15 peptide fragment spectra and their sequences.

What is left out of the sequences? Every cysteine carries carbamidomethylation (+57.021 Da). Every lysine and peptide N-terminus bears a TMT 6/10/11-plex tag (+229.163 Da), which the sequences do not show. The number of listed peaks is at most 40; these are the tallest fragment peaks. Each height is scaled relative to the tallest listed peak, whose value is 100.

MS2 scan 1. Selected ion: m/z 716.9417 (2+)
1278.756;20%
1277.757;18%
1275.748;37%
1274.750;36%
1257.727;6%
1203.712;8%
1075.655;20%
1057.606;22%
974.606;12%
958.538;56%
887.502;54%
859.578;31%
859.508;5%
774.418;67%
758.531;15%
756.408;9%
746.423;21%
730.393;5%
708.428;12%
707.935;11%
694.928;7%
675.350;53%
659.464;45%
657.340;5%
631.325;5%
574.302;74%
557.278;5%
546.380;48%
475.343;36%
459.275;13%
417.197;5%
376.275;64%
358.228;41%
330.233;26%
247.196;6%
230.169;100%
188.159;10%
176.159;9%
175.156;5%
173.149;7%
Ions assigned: {"y1 +K": 376.28, "y2 +V": 475.34, "y3 +A": 546.38, "y4 +L": 659.46, "y4^2": 330.23, "y5 +V": 758.53, "y6 +T": 859.58, "y7 +D": 974.61, "y8 +T": 1075.66, "b1 +Q": 358.23, "b2 +T": 459.28, "b3 +D": 574.30, "b4 +T": 675.35, "b5 +V": 774.42, "b6 +L": 887.50, "b7 +A": 958.54, "b8 +V": 1057.61, "b3-NH3": 557.28, "b4-H2O": 657.34, "b5-H2O": 756.41, "a5": 746.42, "a6": 859.51, "parent-H2O^2": 707.94, "parent-NH3^2": 708.43, "internal TDTV": 417.20, "cleaved tag": 230.17}
Interpretation: QTDTVLAVK (confidence 99%)
Molecular formula: C58[13C]8H115N13[15N]2O19 | Bonds covered: 8 of 8 | Residues whose order the peaks leave open: none

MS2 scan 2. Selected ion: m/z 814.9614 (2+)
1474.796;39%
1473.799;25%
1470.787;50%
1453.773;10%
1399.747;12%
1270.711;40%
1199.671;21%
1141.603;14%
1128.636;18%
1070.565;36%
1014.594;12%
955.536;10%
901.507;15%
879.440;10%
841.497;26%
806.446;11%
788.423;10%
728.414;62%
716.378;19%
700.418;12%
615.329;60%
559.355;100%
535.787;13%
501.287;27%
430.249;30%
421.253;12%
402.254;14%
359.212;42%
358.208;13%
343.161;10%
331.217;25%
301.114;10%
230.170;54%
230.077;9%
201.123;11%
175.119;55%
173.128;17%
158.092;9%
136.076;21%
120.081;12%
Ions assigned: {"y1 +R": 175.12, "y5": 559.36, "y7 +ND": 788.42, "y8 +L": 901.51, "y9 +L": 1014.59, "y10 +N": 1128.64, "y11 +A": 1199.67, "y12 +A": 1270.71, "b1 +E": 359.21, "b2 +A": 430.25, "b3 +A": 501.29, "b4 +N": 615.33, "b5 +L": 728.41, "b6 +L": 841.50, "b7 +N": 955.54, "b8 +D": 1070.57, "b9 +A": 1141.60, "y1-NH3": 158.09, "y3-NH3": 358.21, "a1": 331.22, "a2": 402.25, "a5": 700.42, "parent-NH3^2": 806.45, "internal LS-CO": 173.13, "internal LS": 201.12, "internal ND": 230.08, "internal NDA": 301.11, "internal LND": 343.16, "cleaved tag": 230.17}
Interpretation: EAANLLNDALSIR (confidence 99%)
Molecular formula: C67[13C]4H122N19[15N]O23 | Bonds covered: 10 of 12 | Residues whose order the peaks leave open: L10-I12

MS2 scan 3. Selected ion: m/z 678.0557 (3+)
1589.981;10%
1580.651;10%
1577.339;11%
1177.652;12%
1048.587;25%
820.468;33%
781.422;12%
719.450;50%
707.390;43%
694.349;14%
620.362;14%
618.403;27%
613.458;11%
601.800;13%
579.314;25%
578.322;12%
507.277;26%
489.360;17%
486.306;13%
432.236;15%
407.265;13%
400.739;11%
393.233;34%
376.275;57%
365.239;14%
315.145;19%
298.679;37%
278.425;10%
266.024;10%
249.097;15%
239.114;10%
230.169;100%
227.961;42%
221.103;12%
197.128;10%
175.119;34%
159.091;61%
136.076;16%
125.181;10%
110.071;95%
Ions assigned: {"y1 +K": 376.28, "y2 +L": 489.36, "y3 +E": 618.40, "y4 +T": 719.45, "b1 +Y": 393.23, "b2 +N": 507.28, "b3 +I": 620.36, "b4 +S": 707.39, "b5 +L": 820.47, "b7 +LD": 1048.59, "a1": 365.24, "internal HT-H2O": 221.10, "internal HT": 239.11, "imm H": 110.07, "imm Y": 136.08, "cleaved tag": 230.17}
Interpretation: YNISLLDQHTELK (confidence 99%)
Molecular formula: C86[13C]8H152N20[15N]2O27 | Bonds covered: 10 of 12 | Residues whose order the peaks leave open: L6-D7, Q8-H9

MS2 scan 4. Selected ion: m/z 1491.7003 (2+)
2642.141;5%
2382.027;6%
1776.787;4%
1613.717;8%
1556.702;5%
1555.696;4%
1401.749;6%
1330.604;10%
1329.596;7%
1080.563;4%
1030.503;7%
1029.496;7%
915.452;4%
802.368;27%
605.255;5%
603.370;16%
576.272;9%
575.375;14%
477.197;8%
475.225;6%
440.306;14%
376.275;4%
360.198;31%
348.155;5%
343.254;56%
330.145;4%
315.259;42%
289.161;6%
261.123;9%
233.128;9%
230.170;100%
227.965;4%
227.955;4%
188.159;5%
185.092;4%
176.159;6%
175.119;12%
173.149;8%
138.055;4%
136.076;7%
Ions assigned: {"y1 +R": 175.12, "y2 +N": 289.16, "y3 +A": 360.20, "y4 +D": 475.23, "y5 +T": 576.27, "y7 +PE": 802.37, "y8 +L": 915.45, "y9 +N": 1029.50, "y12 +GNE": 1329.60, "y14 +PE": 1555.70, "b1 +L": 343.25, "b2 +P": 440.31, "b3 +Y": 603.37, "a1": 315.26, "a3": 575.38, "internal PS": 185.09, "internal PY-CO": 233.13, "internal PY": 261.12, "internal YPS-H2O": 330.15, "internal YPS": 348.16, "internal PSYE": 477.20, "internal PSYEQ": 605.26, "imm Y": 136.08, "cleaved tag": 230.17, "y9 M+1": 1030.50, "y12 M+1": 1330.60, "y14 M+1": 1556.70}
Interpretation: LPYPSYEQYGPEGNENLPETDANR (confidence 99%)
Molecular formula: C128[13C]4H193N32[15N]O46 | Bonds covered: 13 of 23 | Residues whose order the peaks leave open: P4-G10, P11-E12, G13-E15, P18-E19

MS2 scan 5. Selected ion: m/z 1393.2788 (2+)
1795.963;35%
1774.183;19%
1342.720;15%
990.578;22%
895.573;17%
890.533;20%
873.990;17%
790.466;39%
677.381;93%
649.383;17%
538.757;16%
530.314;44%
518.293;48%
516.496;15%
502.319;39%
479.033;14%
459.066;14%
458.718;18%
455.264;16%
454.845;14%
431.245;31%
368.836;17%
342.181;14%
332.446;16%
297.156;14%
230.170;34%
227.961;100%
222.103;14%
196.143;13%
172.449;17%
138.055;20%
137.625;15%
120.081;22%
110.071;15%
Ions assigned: {"y4": 518.29, "y15": 1795.96, "b2 +SN": 431.25, "b3 +V": 530.31, "b4 +F": 677.38, "b5 +I": 790.47, "b7 +VT": 990.58, "a3": 502.32, "a4": 649.38, "internal PPF": 342.18, "internal PPFI": 455.26, "imm F": 120.08, "cleaved tag": 230.17}
Interpretation: SNVFIVTPPFIVGYLIYDLTER (confidence 90%)
Molecular formula: C131[13C]4H206N27[15N]O35 | Bonds covered: 6 of 21 | Residues whose order the peaks leave open: S1-N2, V6-T7, P8-D18, L19-R22

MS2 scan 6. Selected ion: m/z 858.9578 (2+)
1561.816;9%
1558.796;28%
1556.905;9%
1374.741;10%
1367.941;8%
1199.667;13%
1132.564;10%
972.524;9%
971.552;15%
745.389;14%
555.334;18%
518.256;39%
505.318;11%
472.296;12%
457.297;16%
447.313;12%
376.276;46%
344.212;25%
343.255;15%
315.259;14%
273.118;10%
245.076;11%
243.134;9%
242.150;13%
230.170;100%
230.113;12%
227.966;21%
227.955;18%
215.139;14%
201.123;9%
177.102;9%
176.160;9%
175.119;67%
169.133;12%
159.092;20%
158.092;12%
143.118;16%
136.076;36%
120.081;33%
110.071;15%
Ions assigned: {"y1 +R": 175.12, "y4 +EVD": 518.26, "y9": 1132.56, "b1 +N": 344.21, "b2 +L": 457.30, "b4 +QC": 745.39, "b6 +LI": 971.55, "b8 +ID": 1199.67, "y1-NH3": 158.09, "y2-NH3": 273.12, "cleaved tag": 230.17}
Interpretation: NLQCLIIDEVDR (confidence 99%)
Molecular formula: C70[13C]4H126N19[15N]O24S | Bonds covered: 7 of 11 | Residues whose order the peaks leave open: I7-D8, E9-D11

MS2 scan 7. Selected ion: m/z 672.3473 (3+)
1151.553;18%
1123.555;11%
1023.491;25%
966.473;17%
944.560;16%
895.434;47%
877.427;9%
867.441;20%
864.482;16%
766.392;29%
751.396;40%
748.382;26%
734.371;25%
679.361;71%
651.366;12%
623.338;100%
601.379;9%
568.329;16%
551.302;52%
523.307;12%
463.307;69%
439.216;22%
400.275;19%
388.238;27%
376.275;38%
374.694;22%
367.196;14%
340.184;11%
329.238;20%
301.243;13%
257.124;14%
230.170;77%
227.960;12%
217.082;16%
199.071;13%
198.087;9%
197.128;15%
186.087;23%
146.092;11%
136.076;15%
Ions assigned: {"y1 +K": 376.28, "y2 +S": 463.31, "y3 +C": 623.34, "y4 +Q": 751.40, "y5 +L": 864.48, "b2 +GT": 388.24, "b3 +Y": 551.30, "b4 +Q": 679.36, "b5 +S": 766.39, "b6 +E": 895.43, "b7 +A": 966.47, "b8 +G": 1023.49, "b9 +Q": 1151.55, "y4-NH3": 734.37, "y4-H2O^2": 367.20, "b5-H2O": 748.38, "b6-H2O": 877.43, "a3": 523.31, "a4": 651.37, "a6": 867.44, "a9": 1123.56, "internal GQ": 186.09, "internal SE-H2O": 199.07, "internal SE": 217.08, "internal AGQ": 257.12, "imm Y": 136.08, "cleaved tag": 230.17}
Interpretation: GTYQSEAGQLQCSK (confidence 99%)
Molecular formula: C79[13C]8H141N21[15N]2O29S | Bonds covered: 12 of 13 | Residues whose order the peaks leave open: G1-T2

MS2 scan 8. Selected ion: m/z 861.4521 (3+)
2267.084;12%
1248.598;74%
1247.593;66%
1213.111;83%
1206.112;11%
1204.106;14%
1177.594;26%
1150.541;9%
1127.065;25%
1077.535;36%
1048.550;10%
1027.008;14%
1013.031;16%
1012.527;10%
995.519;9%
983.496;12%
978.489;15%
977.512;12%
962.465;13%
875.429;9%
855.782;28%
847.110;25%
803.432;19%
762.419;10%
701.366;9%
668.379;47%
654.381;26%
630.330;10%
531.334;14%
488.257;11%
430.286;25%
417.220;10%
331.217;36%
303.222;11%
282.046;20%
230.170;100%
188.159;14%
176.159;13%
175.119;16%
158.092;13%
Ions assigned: {"y1 +R": 175.12, "y5": 417.22, "y6 +A": 488.26, "y8 +AA": 630.33, "y9 +A": 701.37, "y11 +SS": 875.43, "y12 +S": 962.47, "y14 +ST": 1150.54, "y15 +P": 1247.59, "b1 +T": 331.22, "b2 +V": 430.29, "b3 +T": 531.33, "b6 +SGS": 762.42, "b8 +SE": 978.49, "b9^2 +K": 668.38, "b17^2": 1012.53, "y1-NH3": 158.09, "a1": 303.22, "parent-NH3^3": 855.78, "cleaved tag": 230.17, "b17^2 M+1": 1013.03, "y15 M+1": 1248.60}
Interpretation: TVTSGSSEKPSTSSSAAAAGAGGR (confidence 99%)
Molecular formula: C99[13C]8H182N30[15N]2O41 | Bonds covered: 15 of 23 | Residues whose order the peaks leave open: S4-S6, S7-E8, S11-T12, G20-G23

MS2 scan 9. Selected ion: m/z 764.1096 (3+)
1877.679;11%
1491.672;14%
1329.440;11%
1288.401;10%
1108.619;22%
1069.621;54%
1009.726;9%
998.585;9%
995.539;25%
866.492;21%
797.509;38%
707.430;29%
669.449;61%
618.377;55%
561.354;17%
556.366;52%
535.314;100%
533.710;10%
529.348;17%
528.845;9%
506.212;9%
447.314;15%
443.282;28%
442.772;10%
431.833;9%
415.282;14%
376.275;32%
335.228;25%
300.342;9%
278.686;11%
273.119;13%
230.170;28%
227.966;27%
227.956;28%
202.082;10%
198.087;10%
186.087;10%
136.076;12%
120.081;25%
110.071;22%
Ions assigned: {"y1 +K": 376.28, "y2 +A": 447.31, "y3 +N": 561.35, "y4 +G": 618.38, "y6 +TF": 866.49, "y7 +E": 995.54, "y8 +L": 1108.62, "b2 +NV": 443.28, "b3 +L": 556.37, "b4 +I": 669.45, "b5 +Q": 797.51, "b7 +SN": 998.59, "b8 +A": 1069.62, "a2": 415.28, "internal NA": 186.09, "internal SN": 202.08, "internal SNA": 273.12, "imm F": 120.08, "cleaved tag": 230.17}
Interpretation: NVLIQSNAILETFGNAK (confidence 99%)
Molecular formula: C97[13C]8H174N24[15N]2O30 | Bonds covered: 13 of 16 | Residues whose order the peaks leave open: N1-V2, S6-N7, T12-F13

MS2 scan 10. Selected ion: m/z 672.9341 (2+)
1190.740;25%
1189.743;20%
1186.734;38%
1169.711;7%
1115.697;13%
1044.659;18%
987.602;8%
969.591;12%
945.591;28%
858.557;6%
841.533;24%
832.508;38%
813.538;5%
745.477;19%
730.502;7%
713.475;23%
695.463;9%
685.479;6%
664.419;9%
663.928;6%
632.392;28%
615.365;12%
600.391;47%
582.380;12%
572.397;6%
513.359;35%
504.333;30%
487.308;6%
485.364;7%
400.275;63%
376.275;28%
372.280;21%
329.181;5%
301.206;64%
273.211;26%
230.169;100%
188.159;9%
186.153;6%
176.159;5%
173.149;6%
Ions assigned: {"y1 +K": 376.28, "y2 +Q": 504.33, "y3 +Q": 632.39, "y4 +L": 745.48, "y5 +S": 832.51, "y6 +L": 945.59, "y7 +V": 1044.66, "b1 +A": 301.21, "b2 +V": 400.28, "b3 +L": 513.36, "b4 +S": 600.39, "b5 +L": 713.48, "b6 +Q": 841.53, "b7 +Q": 969.59, "y2-NH3": 487.31, "y3-NH3": 615.37, "b4-H2O": 582.38, "b5-H2O": 695.46, "a1": 273.21, "a2": 372.28, "a3": 485.36, "a4": 572.40, "a5": 685.48, "a6": 813.54, "parent-H2O^2": 663.93, "parent-NH3^2": 664.42, "internal SLQ": 329.18, "cleaved tag": 230.17}
Interpretation: AVLSLQQK (confidence 99%)
Molecular formula: C55[13C]8H111N13[15N]2O16 | Bonds covered: 7 of 7 | Residues whose order the peaks leave open: none

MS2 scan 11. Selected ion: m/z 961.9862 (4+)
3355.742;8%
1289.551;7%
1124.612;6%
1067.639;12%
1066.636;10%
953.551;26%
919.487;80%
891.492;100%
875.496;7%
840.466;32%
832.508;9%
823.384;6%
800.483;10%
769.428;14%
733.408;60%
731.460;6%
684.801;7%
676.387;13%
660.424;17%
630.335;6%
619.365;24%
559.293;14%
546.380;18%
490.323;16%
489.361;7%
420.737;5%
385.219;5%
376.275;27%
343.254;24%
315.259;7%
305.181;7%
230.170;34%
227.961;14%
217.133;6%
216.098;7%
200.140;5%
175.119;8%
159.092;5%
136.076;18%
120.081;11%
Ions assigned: {"y1 +K": 376.28, "y2 +I": 489.36, "y3 +G": 546.38, "y4 +N": 660.42, "y5 +A": 731.46, "y6 +T": 832.51, "y8 +YE": 1124.61, "b3 +AEE": 559.29, "b5 +PI": 769.43, "b6 +A": 840.47, "b7 +I": 953.55, "b8 +I": 1066.64, "imm Y": 136.08, "cleaved tag": 230.17, "b8 M+1": 1067.64}
Interpretation: AEEPIAIISQESNIEPDGSYNYAYETANGIK (confidence 90%)
Molecular formula: C164[13C]8H264N38[15N]2O59 | Bonds covered: 12 of 30 | Residues whose order the peaks leave open: A1-E3, P4-I5, S9-A23, Y24-E25

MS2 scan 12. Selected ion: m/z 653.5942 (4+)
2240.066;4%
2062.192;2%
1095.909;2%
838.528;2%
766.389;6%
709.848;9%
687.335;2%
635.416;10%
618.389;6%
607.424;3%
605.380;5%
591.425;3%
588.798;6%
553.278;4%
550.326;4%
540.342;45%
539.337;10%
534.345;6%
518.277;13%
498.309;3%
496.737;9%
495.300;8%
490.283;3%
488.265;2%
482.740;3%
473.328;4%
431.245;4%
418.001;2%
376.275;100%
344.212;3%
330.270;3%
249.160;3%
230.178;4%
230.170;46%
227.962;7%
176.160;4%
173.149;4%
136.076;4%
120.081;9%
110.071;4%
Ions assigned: {"y1 +K": 376.28, "y3 +SA": 534.35, "y4 +A": 605.38, "b6^2": 496.74, "b7^2 +I": 553.28, "b8^2 +A": 588.80, "b10^2 +QN": 709.85, "b11^2 +I": 766.39, "imm H": 110.07, "imm F": 120.08, "cleaved tag": 230.17}
Interpretation: DFEFSHIAQNIQFAEASAK (confidence 90%)
Molecular formula: C113[13C]8H181N27[15N]2O35 | Bonds covered: 8 of 18 | Residues whose order the peaks leave open: D1-H6, Q9-N10, Q12-E15, S17-A18

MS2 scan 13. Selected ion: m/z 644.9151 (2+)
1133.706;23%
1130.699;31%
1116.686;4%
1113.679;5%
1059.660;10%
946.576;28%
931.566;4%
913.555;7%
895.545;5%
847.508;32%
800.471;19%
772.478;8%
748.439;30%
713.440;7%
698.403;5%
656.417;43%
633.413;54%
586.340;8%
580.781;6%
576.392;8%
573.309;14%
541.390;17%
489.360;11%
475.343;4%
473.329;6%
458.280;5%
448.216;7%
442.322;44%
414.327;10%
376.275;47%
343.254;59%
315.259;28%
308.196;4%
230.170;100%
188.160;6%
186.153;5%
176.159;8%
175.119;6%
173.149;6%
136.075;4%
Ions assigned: {"y1 +K": 376.28, "y2 +I": 489.36, "y3 +S": 576.39, "y4 +G": 633.41, "y5 +D": 748.44, "y6 +V": 847.51, "y7 +V": 946.58, "b1 +L": 343.25, "b2 +V": 442.32, "b3 +V": 541.39, "b4 +D": 656.42, "b5 +G": 713.44, "b6 +S": 800.47, "b7 +I": 913.56, "b7-H2O": 895.55, "a1": 315.26, "a2": 414.33, "a6": 772.48, "cleaved tag": 230.17}
Interpretation: LVVDGSIK (confidence 99%)
Molecular formula: C53[13C]8H107N11[15N]2O16 | Bonds covered: 7 of 7 | Residues whose order the peaks leave open: none

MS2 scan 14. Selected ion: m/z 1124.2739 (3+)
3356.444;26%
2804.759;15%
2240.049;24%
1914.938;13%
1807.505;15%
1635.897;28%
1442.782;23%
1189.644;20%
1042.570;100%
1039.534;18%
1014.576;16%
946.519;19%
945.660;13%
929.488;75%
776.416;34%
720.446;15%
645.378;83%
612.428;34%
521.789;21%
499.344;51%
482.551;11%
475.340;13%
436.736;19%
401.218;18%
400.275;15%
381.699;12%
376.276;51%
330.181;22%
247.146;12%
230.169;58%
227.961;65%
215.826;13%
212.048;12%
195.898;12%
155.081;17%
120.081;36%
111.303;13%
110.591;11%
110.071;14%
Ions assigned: {"y1 +K": 376.28, "y4 +PGD": 645.38, "y5 +M": 776.42, "y7 +GL": 946.52, "y12": 1442.78, "b8": 929.49, "b9 +I": 1042.57, "b10 +F": 1189.64, "y6-NH3^2": 436.74, "a9": 1014.58, "internal PG": 155.08, "internal FV": 247.15, "imm F": 120.08, "cleaved tag": 230.17}
Interpretation: LTGGNEAGIFVTAVQPGSPASLQGLMPGDK (confidence 90%)
Molecular formula: C143[13C]8H246N36[15N]2O46S | Bonds covered: 8 of 29 | Residues whose order the peaks leave open: L1-G8, V11-S18, P19-Q23, G24-L25, P27-D29

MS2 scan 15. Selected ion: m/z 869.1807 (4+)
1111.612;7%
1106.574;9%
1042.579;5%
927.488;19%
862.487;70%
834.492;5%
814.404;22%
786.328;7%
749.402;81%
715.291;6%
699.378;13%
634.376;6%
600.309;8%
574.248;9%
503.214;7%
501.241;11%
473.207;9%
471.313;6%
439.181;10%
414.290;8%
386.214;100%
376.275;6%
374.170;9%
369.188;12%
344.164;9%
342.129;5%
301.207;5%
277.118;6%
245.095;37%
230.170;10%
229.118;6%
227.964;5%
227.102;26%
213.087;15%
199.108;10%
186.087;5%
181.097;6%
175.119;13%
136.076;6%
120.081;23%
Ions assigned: {"y1 +R": 175.12, "y3 +PN": 386.21, "y4 +D": 501.24, "y5 +V": 600.31, "y6 +V": 699.38, "y7 +D": 814.40, "y8 +L": 927.49, "y10 +AI": 1111.61, "b1 +A": 301.21, "b2 +L": 414.29, "b3 +G": 471.31, "b4 +Y": 634.38, "b5 +D": 749.40, "b6 +L": 862.49, "b8 +PM(ox)": 1106.57, "y3-NH3": 369.19, "b8-CH4SO": 1042.58, "a6": 834.49, "internal GQ": 186.09, "internal PE-CO": 199.11, "internal PD": 213.09, "internal PE": 227.10, "internal DL": 229.12, "internal PM(ox)": 245.10, "internal EF": 277.12, "internal DPE": 342.13, "internal PM(ox)V": 344.16, "internal PEF": 374.17, "internal PDPE": 439.18, "internal DLPM(ox)": 473.21, "internal PEFE": 503.21, "internal PEFEA": 574.25, "internal PDPEFE": 715.29, "imm F": 120.08, "imm Y": 136.08, "cleaved tag": 230.17}
Interpretation: ALGYDLPM(ox)VEEGQPDPEFEAILDVVDPNR (confidence 99%)
Molecular formula: C151[13C]4H238N35[15N]O52S | Bonds covered: 15 of 28 | Residues whose order the peaks leave open: P7-M8, V9-E19, A20-I21, P27-N28

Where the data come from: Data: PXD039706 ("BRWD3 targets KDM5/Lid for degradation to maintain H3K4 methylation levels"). The sample material stems from Drosophila melanogaster. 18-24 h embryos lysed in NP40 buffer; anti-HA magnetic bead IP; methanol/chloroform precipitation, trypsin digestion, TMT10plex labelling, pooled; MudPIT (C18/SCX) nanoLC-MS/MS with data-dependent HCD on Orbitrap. Experimental condition: material: embryos; time: 18-24 h after egg laying; extract: anti-HA immunoprecipitation; mixed conditions: BRWD3-HA IP and Oregon-R control IP, 3 replicates each. The peptides come from proteins digested with trypsin. Precursors were fragmented using HCD; instrument: Orbitrap Fusion.